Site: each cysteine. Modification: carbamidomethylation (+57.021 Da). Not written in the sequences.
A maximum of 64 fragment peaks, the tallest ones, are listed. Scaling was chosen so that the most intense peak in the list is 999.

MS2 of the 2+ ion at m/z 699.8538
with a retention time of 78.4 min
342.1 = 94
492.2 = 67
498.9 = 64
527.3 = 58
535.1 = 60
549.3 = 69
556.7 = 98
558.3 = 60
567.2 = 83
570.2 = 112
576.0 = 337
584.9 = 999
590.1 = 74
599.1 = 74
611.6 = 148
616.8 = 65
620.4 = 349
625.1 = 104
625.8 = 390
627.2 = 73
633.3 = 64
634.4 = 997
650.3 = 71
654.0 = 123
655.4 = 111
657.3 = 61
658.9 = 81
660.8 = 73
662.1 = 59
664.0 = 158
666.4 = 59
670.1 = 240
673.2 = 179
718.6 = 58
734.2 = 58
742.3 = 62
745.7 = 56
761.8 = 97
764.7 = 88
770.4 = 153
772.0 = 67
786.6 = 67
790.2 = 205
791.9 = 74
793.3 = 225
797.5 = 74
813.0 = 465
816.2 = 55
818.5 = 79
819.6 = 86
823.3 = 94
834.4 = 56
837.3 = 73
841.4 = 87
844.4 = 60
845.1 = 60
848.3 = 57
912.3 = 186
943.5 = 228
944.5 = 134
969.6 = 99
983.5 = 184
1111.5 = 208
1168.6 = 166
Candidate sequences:
* DPLAHGSYAAQGVL (prob. 0.90)
Modifications: none | Precursor mass error: -0.6 ppm | Backbone bonds with an ion: 6 of 13 | Measured neutral mass: 1397.693 Da
Peak labels:
558.3 → y6
841.4 → b8
912.3 → b9
983.5 → b10
1111.5 → b11
1168.6 → b12
634.4 → b13^2+
848.3 → y9-NH3
823.3 → b8-H2O
650.3 → a7
584.9 → b12^2+ or y12-H2O^2+

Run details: Species: Schizosaccharomyces pombe OY26. The sample: strain: oy26; material: whole cell lysate; extract: in-gel digest with AspN. Proteins were cut into peptides with Asp-N. Which instrument and fragmentation? LTQ Orbitrap Elite and CID. MS2 resolution: low (0.5 m/z tolerance).